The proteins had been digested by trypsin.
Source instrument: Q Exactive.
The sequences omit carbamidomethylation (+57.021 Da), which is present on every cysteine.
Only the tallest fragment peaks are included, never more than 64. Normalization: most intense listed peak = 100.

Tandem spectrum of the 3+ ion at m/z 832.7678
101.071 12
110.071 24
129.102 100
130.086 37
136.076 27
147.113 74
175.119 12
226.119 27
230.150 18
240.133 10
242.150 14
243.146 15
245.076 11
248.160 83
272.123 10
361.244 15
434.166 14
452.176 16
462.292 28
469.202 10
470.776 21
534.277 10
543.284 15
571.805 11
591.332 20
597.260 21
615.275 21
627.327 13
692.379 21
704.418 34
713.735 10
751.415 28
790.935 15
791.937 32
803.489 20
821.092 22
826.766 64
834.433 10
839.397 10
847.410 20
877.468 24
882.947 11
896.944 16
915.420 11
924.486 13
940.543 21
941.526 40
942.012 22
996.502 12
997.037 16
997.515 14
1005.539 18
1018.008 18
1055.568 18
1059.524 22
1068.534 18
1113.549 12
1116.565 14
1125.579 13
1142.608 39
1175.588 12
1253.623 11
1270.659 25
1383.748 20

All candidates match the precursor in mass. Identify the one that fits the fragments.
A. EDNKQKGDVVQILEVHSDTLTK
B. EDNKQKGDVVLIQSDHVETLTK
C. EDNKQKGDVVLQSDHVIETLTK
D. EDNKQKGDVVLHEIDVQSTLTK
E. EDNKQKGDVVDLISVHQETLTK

Pick C, EDNKQKGDVVLQSDHVIETLTK.

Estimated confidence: confident
Peak annotations: y1 +K at 147.11; y2 +T at 248.16; y3 +L at 361.24; y4 +T at 462.29; y5 +E at 591.33; y6 +I at 704.42; y7 +V at 803.49; y8 +H at 940.54; y8²⁺ at 470.78; y9 +D at 1055.57; y10 +S at 1142.61; y10²⁺ at 571.81; y11 +Q at 1270.66; y12 +L at 1383.75; y12²⁺ at 692.38; y16²⁺ at 877.47; y17²⁺ +K at 941.53; y18²⁺ +Q at 1005.54; y20³⁺ +NK at 751.42; b2 +ED at 245.08; b5 +NKQ at 615.28; b8 +KGD at 915.42; b10 +VV at 1113.55; b15²⁺ at 847.41; b16²⁺ +V at 896.94; b18²⁺ +IE at 1018.01; b19²⁺ +T at 1068.53; b21²⁺ +LT at 1175.59; y1-H2O at 129.10; y1-NH3 at 130.09; y2-H2O at 230.15; y10-NH3 at 1125.58; y11-NH3 at 1253.62; y11-NH3²⁺ at 627.33; y18-NH3²⁺ at 997.04; b4-H2O at 469.20; b5-H2O at 597.26; b19-H2O²⁺ at 1059.52; b20-NH3²⁺ at 1116.57; prec-H2O³⁺ at 826.77; int(LQ) at 242.15; int(NK) at 243.15; int(GDV) at 272.12; immonium Q at 101.07; immonium H at 110.07